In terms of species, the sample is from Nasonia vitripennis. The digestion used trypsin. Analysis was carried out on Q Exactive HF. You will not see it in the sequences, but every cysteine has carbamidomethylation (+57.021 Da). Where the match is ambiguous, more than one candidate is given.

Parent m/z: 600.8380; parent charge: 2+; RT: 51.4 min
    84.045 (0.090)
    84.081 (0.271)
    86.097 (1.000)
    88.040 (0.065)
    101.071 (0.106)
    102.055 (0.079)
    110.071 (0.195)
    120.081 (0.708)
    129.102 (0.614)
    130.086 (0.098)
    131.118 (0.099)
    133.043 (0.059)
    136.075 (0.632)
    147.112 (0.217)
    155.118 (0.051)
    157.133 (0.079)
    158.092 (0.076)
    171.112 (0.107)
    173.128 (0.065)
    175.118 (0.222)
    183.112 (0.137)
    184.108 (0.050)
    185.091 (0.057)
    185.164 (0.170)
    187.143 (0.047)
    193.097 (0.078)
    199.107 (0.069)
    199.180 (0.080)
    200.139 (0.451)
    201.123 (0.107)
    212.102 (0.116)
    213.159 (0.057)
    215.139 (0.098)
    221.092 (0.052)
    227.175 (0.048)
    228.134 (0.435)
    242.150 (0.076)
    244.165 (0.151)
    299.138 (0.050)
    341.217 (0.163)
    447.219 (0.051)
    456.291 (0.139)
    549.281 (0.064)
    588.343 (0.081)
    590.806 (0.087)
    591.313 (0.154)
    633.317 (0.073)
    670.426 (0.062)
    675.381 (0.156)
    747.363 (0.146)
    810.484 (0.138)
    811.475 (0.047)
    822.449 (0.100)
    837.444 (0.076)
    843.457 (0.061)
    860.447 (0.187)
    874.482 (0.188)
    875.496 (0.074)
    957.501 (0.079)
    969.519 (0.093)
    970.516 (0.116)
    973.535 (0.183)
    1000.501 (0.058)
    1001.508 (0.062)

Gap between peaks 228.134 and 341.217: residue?
The gap equals 113.083 and corresponds to leucine or isoleucine (L/I), which has a residue mass of 113.084.

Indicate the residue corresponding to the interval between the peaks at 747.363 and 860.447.
A residue mass of 113.084, that of leucine or isoleucine (L/I), matches the observed gap of 113.084.

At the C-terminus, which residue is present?
K = lysine.

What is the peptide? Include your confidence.
NLLLNSVDNAK
Posterior probability: 0.90
Competing matches: none

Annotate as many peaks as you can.
  84.081 Imm-K-NH3
  86.097 Imm-L/I
  88.040 Imm-D
  129.102 y1-H2O
  130.086 y1-NH3
  147.112 y1
  200.139 a2
  201.123 y2-NH3
  228.134 b2
  341.217 b3
  447.219 y4
  633.317 y6
  747.363 y7
  860.447 y8
  973.535 y9